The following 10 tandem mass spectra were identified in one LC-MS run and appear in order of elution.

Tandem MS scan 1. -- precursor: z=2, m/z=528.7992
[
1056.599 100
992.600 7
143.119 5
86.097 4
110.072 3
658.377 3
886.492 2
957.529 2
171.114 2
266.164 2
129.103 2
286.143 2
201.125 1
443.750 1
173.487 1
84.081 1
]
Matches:
* GLDIHKKM[Oxidation]V (prob. 90%)
PTMs: oxidation on M8
Backbone bonds with an ion: 3 of 8
Species: Homo sapiens
Peaks accounted for: 1056.599 parent | 143.119 a2 | 86.097 imm L/I | 110.072 imm H | 658.377 y5 | 886.492 y7 | 171.114 b2 | 286.143 b3 | 201.125 y2-CH4SO | 443.750 y7^2 | 84.081 imm K-NH3

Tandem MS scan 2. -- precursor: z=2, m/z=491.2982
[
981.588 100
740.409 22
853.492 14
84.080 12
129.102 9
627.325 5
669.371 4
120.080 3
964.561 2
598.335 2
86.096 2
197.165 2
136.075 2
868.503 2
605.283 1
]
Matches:
* KLAAFYRL (prob. 99%)
PTMs: none
Backbone bonds with an ion: 4 of 7
Species: Homo sapiens
Peaks accounted for: 981.588 parent | 740.409 y6 | 853.492 y7 | 84.080 imm K-NH3 | 669.371 y5 | 120.080 imm F | 598.335 y4 | 86.096 imm L/I | 136.075 imm Y

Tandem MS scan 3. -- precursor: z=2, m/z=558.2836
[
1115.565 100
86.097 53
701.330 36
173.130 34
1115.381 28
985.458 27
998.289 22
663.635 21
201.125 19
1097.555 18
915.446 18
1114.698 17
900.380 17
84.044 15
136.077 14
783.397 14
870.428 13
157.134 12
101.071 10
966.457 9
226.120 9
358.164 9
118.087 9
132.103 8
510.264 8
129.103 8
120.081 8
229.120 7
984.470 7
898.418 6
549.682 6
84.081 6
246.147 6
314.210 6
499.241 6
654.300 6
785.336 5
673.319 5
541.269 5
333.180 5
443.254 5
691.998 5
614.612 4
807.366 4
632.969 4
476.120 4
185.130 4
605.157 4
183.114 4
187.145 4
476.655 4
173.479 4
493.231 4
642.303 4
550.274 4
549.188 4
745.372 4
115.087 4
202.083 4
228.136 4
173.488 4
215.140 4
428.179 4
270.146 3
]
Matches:
* TVIEDPQSNL (prob. 99%)
PTMs: none
Backbone bonds with an ion: 6 of 9
Species: Homo sapiens
Peaks accounted for: 1115.565 parent | 86.097 imm L/I | 173.130 a2 | 201.125 b2 | 915.446 y8 | 84.044 imm E-H2O | 783.397 b7 | 870.428 b8 | 101.071 imm Q | 966.457 b9-H2O | 358.164 int IED | 132.103 y1 | 229.120 y2-NH3 | 984.470 b9 | 898.418 y8-NH3 | 246.147 y2 | 314.210 b3 | 785.336 y7-NH3 | 673.319 y6 | 541.269 y5-NH3 | 333.180 y3 | 443.254 b4 | 183.114 b2-H2O | 228.136 y2-H2O | 428.179 int DPQS

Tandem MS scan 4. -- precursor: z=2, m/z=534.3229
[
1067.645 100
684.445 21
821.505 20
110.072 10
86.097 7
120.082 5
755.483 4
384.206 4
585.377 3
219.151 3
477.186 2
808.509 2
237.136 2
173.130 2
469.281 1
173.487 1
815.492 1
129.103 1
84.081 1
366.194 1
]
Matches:
* FVHPRLLSV (prob. 90%)
PTMs: none
Backbone bonds with an ion: 2 of 8
Species: Homo sapiens
Peaks accounted for: 684.445 y6 | 821.505 y7 | 110.072 imm H | 86.097 imm L/I | 120.082 imm F | 384.206 b3 | 219.151 a2 | 366.194 b3-H2O

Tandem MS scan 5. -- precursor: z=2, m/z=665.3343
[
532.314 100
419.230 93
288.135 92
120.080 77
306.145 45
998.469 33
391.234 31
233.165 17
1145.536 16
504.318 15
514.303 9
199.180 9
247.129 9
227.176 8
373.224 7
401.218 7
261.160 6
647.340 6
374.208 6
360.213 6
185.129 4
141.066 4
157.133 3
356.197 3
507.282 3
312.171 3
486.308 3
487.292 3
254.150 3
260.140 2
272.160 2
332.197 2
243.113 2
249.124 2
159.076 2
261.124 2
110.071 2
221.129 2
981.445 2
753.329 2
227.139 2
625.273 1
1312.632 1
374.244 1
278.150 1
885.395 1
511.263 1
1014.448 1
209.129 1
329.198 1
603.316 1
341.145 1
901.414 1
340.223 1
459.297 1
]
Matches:
* ALFPENFHQNL (prob. 99%)
PTMs: none
Backbone bonds with an ion: 5 of 10
Species: Homo sapiens
Peaks accounted for: 120.080 imm F | 998.469 y8 | 1145.536 y9 | 374.208 y3 | 185.129 b2 | 157.133 a2 | 332.197 b3 | 110.071 imm H | 981.445 y8-NH3 | 753.329 int PENFHQ | 625.273 int PENFH | 511.263 y4 | 341.145 int PEN | 901.414 y7

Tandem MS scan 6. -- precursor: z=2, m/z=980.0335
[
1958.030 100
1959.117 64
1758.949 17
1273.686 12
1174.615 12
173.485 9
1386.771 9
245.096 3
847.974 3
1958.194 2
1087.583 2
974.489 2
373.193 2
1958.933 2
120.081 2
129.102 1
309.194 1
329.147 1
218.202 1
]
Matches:
* SLPM[Oxidation]KLVSLEEAQARSLA (prob. 90%)
PTMs: oxidation on M4
Backbone bonds with an ion: 6 of 17
Species: Homo sapiens
Peaks accounted for: 1758.949 y16 | 1273.686 y12 | 1174.615 y11 | 1386.771 y13 | 1087.583 y10 | 974.489 y9 | 373.193 int PM[Oxidation]K | 329.147 int EAQ

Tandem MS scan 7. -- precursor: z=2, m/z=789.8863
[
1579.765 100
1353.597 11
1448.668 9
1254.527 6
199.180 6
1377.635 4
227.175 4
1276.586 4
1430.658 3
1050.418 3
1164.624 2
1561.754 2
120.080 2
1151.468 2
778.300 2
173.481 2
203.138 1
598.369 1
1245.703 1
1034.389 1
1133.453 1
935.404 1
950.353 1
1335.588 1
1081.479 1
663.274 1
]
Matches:
* LLVGDFREDDDTAL (prob. 90%)
PTMs: none
Backbone bonds with an ion: 4 of 13
Species: Homo sapiens
Peaks accounted for: 1448.668 y13-NH3 | 199.180 a2 | 227.175 b2 | 1430.658 b13-NH3 | 120.080 imm F | 778.300 y7 | 203.138 y2 | 1335.588 y12-NH3 | 1081.479 y9

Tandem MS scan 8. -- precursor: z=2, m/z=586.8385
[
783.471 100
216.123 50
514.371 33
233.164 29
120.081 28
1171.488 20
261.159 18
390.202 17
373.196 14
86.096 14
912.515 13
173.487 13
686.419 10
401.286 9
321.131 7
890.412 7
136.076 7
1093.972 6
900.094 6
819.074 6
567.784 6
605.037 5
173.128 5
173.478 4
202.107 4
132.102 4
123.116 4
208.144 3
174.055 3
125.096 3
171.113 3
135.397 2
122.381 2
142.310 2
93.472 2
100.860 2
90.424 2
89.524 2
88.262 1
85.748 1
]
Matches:
* FLEPGDLRLL (prob. 99%)
PTMs: none
Backbone bonds with an ion: 6 of 9
Species: Homo sapiens
Peaks accounted for: 783.471 y7 | 514.371 y4 | 233.164 a2 | 120.081 imm F | 261.159 b2 | 390.202 b3 | 86.096 imm L/I | 912.515 y8 | 686.419 y6 | 401.286 y3 | 132.102 y1

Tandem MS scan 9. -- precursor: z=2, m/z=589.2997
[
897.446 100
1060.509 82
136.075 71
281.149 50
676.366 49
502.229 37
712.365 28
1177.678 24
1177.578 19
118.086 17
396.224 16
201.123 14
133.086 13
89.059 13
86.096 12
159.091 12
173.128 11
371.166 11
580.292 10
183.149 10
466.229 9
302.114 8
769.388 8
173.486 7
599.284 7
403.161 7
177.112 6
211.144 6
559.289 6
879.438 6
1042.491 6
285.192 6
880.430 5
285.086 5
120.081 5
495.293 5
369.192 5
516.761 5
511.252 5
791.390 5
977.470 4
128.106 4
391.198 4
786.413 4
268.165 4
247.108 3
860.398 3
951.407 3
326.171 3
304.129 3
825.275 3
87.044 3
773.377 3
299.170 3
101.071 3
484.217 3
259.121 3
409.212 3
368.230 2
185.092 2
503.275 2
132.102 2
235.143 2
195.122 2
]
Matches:
* VTWDPLGQYV (prob. 99%)
PTMs: none
Backbone bonds with an ion: 8 of 9
Species: Homo sapiens
Peaks accounted for: 897.446 b8 | 1060.509 b9 | 136.075 imm Y | 281.149 y2 | 676.366 y6 | 502.229 b4 | 712.365 b6 | 118.086 y1 | 396.224 int PLGQ | 201.123 b2 | 86.096 imm L/I | 159.091 imm W | 173.128 a2 | 580.292 parent-H2O^2 | 183.149 int PL-CO | 466.229 y4 | 302.114 int WD | 769.388 b7 | 599.284 b5 | 403.161 int TWD | 211.144 int PL | 559.289 int PLGQY | 879.438 b8-H2O | 1042.491 b9-H2O | 369.192 b3-H2O | 791.390 y7 | 977.470 y8 | 391.198 y3-H2O | 268.165 int PLG | 326.171 int DPL | 773.377 y7-H2O | 299.170 int LGQ | 101.071 imm Q | 484.217 b4-H2O | 409.212 y3

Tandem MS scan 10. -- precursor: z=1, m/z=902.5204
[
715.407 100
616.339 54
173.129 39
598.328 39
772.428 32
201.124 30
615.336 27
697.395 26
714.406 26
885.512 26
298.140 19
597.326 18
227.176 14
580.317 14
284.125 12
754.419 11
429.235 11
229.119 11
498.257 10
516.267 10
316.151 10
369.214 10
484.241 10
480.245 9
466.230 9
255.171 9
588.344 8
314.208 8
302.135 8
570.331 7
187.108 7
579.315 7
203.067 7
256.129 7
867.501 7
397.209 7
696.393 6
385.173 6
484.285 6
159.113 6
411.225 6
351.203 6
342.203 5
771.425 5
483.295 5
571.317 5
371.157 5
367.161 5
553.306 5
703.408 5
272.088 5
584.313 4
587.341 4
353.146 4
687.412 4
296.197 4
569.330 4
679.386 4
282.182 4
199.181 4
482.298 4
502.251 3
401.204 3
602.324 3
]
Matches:
* SLLDSVVGL (prob. 99%)
PTMs: none
Backbone bonds with an ion: 7 of 8
Species: Homo sapiens
Peaks accounted for: 173.129 a2 | 201.124 b2 | 615.336 b6 | 714.406 b7 | 298.140 int LDS-H2O | 597.326 b6-H2O | 284.125 int DSV-H2O | 429.235 b4 | 498.257 b5-H2O | 516.267 b5 | 316.151 int LDS | 314.208 b3 | 302.135 int DSV | 696.393 b7-H2O | 411.225 b4-H2O | 342.203 int LLD | 771.425 b8 | 587.341 a6 | 401.204 int DSVV

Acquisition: Species of origin: Homo sapiens. The study characterises the HLA class I immunopeptidome of an Ewing sarcoma cell line expressing HLA-A*02:01 to find presented epitopes of the tumour-associated antigen LOXHD1. Cells were analysed before and after interferon gamma exposure, and the eluted peptides were fractionated into pools before LC-MS. Sample preparation did not include digestion with a protease. Measurements were performed with Orbitrap Fusion as the instrument.